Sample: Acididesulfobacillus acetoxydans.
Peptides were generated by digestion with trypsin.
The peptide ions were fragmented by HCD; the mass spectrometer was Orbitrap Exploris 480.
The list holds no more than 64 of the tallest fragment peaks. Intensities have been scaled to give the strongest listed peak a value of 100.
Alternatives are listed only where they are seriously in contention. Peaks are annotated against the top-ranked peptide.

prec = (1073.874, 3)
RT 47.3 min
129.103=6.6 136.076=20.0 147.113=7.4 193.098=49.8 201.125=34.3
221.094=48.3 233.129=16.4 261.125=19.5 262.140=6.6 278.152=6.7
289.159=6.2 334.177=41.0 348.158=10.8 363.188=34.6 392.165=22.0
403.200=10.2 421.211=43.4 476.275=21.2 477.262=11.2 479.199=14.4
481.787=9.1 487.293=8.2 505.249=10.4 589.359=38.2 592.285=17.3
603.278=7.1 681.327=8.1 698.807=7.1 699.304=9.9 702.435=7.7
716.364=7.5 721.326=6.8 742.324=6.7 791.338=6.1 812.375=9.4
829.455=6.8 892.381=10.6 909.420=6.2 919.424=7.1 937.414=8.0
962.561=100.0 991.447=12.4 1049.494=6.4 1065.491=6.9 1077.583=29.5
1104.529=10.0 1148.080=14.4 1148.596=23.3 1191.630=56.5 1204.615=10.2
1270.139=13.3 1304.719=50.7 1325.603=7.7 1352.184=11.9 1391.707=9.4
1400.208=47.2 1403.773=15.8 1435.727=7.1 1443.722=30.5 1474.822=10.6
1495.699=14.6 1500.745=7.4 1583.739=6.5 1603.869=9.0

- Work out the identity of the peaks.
  147.113 [y1]; 262.140 [y2]; 363.188 [y3]; 476.275 [y4]; 589.359 [y5]; 702.435 [y6]; 962.561 [y8]; 481.787 [y8++]; 1077.583 [y9]; 1191.630 [y10]; 1304.719 [y11]; 1403.773 [y12]; 1474.822 [y13]; 1603.869 [y14]; 1148.080 [y20++]; 1204.615 [y21++]; 1270.139 [y22++]; 1400.208 [y24++]; 1443.722 [y25++]; 221.094 [b2]; 334.177 [b3]; 421.211 [b4]; 681.327 [b6]; 812.375 [b7]; 129.103 [y1-H2O]; 1391.707 [y24-NH3++]; 403.200 [b4-H2O]; 193.098 [a2]; 201.125 [IS internal]; 233.129 [PY-CO internal]; 261.125 [PY internal]; 348.158 [SPY internal]; 392.165 [PYM internal]; 479.199 [SPYM internal]; 487.293 [PYIL internal]; 505.249 [PYMI internal]; 721.326 [PYMITD internal]; 136.076 [imm(Y)]

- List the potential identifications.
    GYISPYMITDTDKMEAVLNDPYILITDK (confidence 0.99)

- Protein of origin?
  Chaperonin GroEL (groEL, A0A8S0XW11), residues 196 to 223.

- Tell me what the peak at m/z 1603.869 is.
  m/z 1603.869 is y14: the last 14 residues (EAVLNDPYILITDK), charge 1+.

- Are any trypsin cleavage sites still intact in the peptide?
  Cleavage was missed after K13, for a total of 1.

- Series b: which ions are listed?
  b2, b3, b4, b6 and b7.